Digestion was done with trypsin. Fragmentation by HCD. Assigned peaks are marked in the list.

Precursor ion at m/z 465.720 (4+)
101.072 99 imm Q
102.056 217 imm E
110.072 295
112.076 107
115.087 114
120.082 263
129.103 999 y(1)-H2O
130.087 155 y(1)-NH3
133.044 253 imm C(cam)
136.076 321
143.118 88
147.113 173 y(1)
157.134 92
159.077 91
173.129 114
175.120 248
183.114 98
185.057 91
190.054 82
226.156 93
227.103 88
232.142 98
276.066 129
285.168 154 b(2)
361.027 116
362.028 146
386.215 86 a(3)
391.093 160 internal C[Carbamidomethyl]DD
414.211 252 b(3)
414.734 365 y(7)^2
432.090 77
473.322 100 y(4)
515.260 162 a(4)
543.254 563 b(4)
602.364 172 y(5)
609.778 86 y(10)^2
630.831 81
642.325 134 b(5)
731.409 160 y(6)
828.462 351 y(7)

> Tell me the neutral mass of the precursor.
1858.851 Da, found by subtracting 1.00728 from the m/z and multiplying the difference by 4.

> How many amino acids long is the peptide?
15 residues.

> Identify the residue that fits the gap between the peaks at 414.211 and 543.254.
For a gap of 129.043, the match is glutamate (E), with residue mass 129.043.

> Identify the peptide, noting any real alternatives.
#1 RQEEVC[Carbamidomethyl]DDPEELRGK	0.99